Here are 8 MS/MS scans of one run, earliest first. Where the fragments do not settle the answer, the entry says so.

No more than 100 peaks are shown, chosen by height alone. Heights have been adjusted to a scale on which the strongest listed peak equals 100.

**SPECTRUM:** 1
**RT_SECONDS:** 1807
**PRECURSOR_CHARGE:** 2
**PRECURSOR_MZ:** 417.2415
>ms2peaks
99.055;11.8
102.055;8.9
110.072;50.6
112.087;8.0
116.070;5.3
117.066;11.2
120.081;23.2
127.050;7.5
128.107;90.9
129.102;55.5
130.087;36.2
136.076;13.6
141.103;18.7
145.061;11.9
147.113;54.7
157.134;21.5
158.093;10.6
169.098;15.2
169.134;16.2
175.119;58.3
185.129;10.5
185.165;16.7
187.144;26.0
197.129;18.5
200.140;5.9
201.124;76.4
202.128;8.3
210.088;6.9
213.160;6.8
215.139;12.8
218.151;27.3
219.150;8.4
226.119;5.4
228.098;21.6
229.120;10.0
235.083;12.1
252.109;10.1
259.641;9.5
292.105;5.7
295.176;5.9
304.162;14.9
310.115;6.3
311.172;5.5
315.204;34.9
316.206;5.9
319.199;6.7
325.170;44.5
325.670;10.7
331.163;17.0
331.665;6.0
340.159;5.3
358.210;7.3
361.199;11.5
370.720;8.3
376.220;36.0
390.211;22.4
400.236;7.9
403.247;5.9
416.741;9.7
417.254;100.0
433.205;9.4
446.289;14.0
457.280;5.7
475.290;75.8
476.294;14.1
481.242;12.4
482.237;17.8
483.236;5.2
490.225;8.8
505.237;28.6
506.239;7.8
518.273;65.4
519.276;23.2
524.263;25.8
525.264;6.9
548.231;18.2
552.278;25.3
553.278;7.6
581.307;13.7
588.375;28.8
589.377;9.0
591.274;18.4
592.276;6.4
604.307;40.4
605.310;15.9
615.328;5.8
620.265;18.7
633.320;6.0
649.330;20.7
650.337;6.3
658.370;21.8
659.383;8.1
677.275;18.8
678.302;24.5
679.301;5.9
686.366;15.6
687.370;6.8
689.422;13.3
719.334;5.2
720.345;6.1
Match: GSTIVGTAK
ID confidence: firm, 99%
Formula: C35H64N10O13; Bonds covered: 7 of 8; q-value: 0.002
Peaks accounted for:
  147.113 y1
  218.151 y2
  319.199 y3
  376.220 y4
  475.290 y5
  588.375 y6
  689.422 y7
  145.061 b2
  129.102 y1-H2O
  130.087 y1-NH3
  200.140 y2-H2O
  201.124 y2-NH3
  358.210 y4-H2O
  457.280 y5-H2O
  127.050 b2-H2O
  228.098 b3-H2O
  117.066 a2
  202.128 y2-NH3 13C
  476.294 y5 13C
  589.377 y6 13C

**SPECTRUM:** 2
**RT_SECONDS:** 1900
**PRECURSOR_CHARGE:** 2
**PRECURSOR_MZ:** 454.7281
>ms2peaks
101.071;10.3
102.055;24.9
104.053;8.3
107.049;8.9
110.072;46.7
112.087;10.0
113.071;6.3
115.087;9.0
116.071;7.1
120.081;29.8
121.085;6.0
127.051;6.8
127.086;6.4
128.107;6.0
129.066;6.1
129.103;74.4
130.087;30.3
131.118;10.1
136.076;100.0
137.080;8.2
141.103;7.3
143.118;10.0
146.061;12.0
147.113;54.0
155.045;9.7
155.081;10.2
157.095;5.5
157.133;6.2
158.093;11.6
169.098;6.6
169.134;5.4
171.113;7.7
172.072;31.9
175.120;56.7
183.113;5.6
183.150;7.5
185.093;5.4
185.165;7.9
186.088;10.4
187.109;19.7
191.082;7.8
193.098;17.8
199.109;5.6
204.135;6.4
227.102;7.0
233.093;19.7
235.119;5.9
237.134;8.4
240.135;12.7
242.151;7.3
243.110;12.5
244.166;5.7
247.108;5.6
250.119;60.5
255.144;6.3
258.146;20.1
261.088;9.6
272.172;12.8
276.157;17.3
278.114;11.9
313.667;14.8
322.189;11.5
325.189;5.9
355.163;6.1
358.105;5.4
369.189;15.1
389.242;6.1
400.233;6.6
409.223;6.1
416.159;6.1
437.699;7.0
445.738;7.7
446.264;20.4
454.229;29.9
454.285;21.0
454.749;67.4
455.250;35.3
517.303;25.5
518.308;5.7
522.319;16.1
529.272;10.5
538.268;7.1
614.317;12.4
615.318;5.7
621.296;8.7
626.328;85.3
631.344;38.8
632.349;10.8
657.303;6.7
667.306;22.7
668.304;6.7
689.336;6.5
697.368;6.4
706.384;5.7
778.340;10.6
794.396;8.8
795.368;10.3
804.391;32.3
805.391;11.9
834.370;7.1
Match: NYNAGLEK
ID confidence: firm, 99%
Formula: C39H61N11O14; Bonds covered: 7 of 7; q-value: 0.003
Peaks accounted for:
  147.113 y1
  276.157 y2
  389.242 y3
  446.264 y4
  517.303 y5
  631.344 y6
  794.396 y7
  278.114 b2
  129.103 y1-H2O
  130.087 y1-NH3
  258.146 y2-H2O
  614.317 y6-NH3
  261.088 b2-NH3
  250.119 a2
  242.151 int AGL
  243.110 int NAG
  102.055 imm E
  136.076 imm Y
  137.080 imm Y 13C
  518.308 y5 13C
  615.318 y6-NH3 13C
  632.349 y6 13C

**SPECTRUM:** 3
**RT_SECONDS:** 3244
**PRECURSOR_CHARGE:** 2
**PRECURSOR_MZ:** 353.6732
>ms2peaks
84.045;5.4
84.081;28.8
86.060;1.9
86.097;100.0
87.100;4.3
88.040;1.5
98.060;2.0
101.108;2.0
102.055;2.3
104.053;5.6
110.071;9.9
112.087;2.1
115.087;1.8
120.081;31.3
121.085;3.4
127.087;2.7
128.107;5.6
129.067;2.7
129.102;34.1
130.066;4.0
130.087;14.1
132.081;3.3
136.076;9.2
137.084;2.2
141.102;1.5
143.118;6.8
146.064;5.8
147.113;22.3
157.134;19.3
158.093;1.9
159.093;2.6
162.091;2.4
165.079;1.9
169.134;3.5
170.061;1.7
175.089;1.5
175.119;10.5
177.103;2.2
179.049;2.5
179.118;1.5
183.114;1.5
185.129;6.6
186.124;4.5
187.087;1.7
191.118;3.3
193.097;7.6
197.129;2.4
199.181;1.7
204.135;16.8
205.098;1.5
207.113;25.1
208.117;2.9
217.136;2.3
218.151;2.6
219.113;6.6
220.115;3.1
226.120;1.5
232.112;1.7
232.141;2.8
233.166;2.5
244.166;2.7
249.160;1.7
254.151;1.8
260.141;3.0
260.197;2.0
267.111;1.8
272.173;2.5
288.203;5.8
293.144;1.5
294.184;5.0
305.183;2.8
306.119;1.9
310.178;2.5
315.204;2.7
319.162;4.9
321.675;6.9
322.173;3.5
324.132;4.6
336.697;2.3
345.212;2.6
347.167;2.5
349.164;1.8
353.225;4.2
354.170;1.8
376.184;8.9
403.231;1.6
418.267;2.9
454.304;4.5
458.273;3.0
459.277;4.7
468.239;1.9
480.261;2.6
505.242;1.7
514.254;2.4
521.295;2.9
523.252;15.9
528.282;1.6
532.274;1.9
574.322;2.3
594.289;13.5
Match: no peptide assigned

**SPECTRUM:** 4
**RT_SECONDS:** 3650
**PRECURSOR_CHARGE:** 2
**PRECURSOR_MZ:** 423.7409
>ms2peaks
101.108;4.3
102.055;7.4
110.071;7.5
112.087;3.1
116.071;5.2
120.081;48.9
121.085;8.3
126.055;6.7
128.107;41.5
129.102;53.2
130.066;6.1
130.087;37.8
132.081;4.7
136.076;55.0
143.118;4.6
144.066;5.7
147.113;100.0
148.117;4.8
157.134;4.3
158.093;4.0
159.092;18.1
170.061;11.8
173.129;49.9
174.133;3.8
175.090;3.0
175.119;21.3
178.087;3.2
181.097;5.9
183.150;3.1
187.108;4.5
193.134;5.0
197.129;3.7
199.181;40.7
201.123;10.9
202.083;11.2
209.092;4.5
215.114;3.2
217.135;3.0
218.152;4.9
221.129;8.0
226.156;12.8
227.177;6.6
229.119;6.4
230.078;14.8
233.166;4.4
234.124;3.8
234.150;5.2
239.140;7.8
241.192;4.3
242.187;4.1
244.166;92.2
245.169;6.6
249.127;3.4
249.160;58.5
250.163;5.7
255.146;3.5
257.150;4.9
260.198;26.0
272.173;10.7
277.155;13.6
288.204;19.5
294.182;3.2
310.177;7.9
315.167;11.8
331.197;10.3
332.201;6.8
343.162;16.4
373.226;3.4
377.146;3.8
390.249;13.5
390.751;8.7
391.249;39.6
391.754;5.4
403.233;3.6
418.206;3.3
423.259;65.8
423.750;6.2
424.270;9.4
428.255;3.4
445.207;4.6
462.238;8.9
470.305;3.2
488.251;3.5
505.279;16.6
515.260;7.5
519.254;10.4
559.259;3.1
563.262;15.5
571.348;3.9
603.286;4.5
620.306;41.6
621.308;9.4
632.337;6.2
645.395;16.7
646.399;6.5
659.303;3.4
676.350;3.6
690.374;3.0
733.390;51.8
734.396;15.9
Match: ILDNFPK
ID confidence: fair, 80%
Peaks accounted for:
  147.113 y1
  244.166 y2
  505.279 y4
  620.306 y5
  733.390 y6
  227.177 b2
  129.102 y1-H2O
  130.087 y1-NH3
  226.156 y2-H2O
  373.226 y3-H2O
  488.251 y4-NH3
  199.181 a2
  343.162 int LDN
  377.146 int DNF
  101.108 imm K
  120.081 imm F
  121.085 imm F 13C
  148.117 y1 13C
  245.169 y2 13C
  621.308 y5 13C
  734.396 y6 13C

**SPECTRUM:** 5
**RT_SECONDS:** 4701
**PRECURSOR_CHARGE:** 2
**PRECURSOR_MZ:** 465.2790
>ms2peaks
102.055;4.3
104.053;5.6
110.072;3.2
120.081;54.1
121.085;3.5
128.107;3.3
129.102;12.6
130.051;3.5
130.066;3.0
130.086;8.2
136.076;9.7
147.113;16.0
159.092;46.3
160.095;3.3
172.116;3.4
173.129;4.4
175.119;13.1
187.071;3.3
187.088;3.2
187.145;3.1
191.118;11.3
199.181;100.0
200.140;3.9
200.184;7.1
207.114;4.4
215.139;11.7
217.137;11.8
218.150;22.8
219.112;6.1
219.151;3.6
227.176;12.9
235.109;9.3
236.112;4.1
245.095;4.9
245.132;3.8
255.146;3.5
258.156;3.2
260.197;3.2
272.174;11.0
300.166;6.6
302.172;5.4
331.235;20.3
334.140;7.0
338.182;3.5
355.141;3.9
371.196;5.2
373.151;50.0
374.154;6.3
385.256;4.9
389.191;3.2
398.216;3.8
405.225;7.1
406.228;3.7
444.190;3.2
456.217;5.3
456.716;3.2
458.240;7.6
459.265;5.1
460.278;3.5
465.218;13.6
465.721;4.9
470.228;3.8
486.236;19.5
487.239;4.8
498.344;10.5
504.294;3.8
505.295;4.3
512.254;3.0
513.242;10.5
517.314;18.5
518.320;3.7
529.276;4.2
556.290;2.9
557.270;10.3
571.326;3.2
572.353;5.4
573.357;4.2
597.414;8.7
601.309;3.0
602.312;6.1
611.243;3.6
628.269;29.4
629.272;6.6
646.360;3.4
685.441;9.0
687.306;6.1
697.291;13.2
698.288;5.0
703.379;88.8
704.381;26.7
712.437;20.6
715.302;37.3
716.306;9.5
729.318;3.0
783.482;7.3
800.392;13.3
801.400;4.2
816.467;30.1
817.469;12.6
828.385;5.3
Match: IIGEWLAK
ID confidence: firm, 99%
Formula: C45H72N10O11; Bonds covered: 7 of 7; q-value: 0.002
Peaks accounted for:
  147.113 y1
  218.150 y2
  331.235 y3
  517.314 y4
  646.360 y5
  703.379 y6
  816.467 y7
  227.176 b2
  129.102 y1-H2O
  130.086 y1-NH3
  200.140 y2-H2O
  199.181 a2
  355.141 int GEW-H2O
  373.151 int GEW
  486.236 int IGEW
  102.055 imm E
  159.092 imm W
  160.095 imm W 13C
  200.184 a2 13C
  219.151 y2 13C
  374.154 int GEW 13C
  487.239 int IGEW 13C
  518.320 y4 13C
  704.381 y6 13C
  817.469 y7 13C

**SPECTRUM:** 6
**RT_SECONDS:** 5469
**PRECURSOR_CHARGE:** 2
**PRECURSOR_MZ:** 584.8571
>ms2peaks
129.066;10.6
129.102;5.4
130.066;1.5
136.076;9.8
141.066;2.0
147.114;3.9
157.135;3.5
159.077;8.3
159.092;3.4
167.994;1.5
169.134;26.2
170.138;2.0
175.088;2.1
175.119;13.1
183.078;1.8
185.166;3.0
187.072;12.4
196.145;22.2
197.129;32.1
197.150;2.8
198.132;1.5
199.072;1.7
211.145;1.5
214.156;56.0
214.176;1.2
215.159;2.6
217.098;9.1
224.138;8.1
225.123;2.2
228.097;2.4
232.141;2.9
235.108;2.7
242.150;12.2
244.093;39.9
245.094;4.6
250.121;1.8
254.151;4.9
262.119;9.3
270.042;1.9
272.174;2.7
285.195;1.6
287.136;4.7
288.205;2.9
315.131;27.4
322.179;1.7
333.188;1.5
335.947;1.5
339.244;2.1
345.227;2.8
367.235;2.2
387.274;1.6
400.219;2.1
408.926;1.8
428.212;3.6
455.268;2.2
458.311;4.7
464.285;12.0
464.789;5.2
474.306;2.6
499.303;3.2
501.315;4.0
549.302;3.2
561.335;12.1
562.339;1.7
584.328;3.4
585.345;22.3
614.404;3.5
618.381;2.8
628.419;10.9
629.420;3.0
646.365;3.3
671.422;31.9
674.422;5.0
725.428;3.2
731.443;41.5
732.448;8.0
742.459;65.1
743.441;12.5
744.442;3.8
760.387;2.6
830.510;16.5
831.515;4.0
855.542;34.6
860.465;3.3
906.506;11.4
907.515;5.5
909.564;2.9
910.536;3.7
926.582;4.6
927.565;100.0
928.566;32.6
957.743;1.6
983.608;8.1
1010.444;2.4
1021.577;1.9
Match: QIPVGLSVLSR
ID confidence: firm, 98%
Formula: C52H93N15O15; Bonds covered: 7 of 10; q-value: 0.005
Peaks accounted for:
  175.119 y1
  474.306 y4
  561.335 y5
  674.422 y6
  731.443 y7
  830.510 y8
  927.565 y9
  464.285 y9 2+
  242.150 b2
  910.536 y9-NH3
  224.138 b2-H2O
  225.123 b2-NH3
  322.179 b3-NH3
  214.156 a2
  254.151 int PVG
  367.235 int IPVG
  215.159 a2 13C
  464.789 y9 2+ 13C
  562.339 y5 13C
  732.448 y7 13C
  831.515 y8 13C
  928.566 y9 13C
Likely interfering peptide: RTIQFVDWC[Carbamidomethyl]PTGFK, charge 3, m/z 585.63; its peaks: y1 147.114, b4 499.303, y5 549.302, b5 646.365, b7 860.465, y8 1010.444

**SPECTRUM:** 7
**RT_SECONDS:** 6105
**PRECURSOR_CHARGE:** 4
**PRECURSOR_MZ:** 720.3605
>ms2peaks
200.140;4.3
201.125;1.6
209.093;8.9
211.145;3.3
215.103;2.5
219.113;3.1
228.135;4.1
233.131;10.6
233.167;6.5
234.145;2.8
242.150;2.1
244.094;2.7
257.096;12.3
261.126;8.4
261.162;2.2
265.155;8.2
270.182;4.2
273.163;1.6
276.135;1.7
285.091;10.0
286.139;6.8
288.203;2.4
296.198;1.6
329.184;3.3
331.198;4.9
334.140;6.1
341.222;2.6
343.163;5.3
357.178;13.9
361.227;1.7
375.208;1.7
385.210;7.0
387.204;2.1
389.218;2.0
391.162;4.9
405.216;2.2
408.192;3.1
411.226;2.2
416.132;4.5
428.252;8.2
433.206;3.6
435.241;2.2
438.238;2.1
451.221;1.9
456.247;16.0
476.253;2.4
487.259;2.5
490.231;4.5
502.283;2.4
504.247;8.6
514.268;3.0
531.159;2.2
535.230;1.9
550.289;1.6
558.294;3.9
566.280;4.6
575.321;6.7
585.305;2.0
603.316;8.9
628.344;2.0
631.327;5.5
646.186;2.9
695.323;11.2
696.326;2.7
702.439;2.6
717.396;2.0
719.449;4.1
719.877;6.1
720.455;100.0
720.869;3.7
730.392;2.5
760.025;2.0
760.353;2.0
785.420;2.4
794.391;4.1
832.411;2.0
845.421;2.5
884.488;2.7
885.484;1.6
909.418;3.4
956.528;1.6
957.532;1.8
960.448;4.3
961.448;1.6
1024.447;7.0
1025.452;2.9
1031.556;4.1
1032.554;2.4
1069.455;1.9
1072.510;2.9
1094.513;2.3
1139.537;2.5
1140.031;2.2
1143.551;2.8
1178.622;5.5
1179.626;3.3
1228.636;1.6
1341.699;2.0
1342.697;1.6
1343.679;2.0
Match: FINLLPNDVHAIGNHEFDDGVADLSR
ID confidence: tentative, 55%
Peaks accounted for:
  717.396 y7
  832.411 y8
  1094.513 y10
  1139.537 y21 2+
  760.025 y21 3+
  261.162 b2
  375.208 b3
  1072.510 b19-H2O 2+
  1343.679 b25-H2O 2+
  233.167 a2
  760.353 y21 3+ 13C
  1140.031 y21 2+ 13C

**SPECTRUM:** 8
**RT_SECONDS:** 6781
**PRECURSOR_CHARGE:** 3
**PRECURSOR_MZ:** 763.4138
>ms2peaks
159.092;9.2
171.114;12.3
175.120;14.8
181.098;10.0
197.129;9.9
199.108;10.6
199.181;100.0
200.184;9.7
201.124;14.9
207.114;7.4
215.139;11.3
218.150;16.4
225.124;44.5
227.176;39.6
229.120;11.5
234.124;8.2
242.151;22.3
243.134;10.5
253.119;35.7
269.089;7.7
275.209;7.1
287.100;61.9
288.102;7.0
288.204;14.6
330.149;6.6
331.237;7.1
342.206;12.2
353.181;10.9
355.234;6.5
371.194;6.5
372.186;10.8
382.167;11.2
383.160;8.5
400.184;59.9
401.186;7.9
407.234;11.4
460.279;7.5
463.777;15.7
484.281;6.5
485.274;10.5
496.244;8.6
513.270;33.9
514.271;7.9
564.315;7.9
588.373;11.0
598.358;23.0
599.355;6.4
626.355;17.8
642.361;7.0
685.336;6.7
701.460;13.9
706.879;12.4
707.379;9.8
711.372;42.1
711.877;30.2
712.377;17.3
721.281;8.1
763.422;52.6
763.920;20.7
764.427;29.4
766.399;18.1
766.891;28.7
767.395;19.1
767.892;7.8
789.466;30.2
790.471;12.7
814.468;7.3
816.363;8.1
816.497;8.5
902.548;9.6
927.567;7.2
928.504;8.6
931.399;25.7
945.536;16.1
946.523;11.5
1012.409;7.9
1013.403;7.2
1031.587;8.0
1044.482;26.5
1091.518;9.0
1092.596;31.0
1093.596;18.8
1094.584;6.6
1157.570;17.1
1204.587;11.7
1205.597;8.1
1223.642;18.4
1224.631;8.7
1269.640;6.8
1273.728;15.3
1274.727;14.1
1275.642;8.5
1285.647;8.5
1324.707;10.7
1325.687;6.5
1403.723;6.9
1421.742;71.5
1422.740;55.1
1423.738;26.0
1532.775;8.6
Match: none found

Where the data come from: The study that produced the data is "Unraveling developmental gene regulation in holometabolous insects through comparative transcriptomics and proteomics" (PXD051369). Sample organism: Bombyx mori. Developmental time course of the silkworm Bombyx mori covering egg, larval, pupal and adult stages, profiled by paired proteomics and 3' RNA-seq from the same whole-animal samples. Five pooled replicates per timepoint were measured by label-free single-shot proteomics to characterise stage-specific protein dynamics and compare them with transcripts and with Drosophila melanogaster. The sample: material: whole animal; time: pupa, day 3 post-pupation; stage: pupa. The enzyme used for digestion was trypsin. The spectra come from Orbitrap Exploris 480, and fragmentation was by HCD.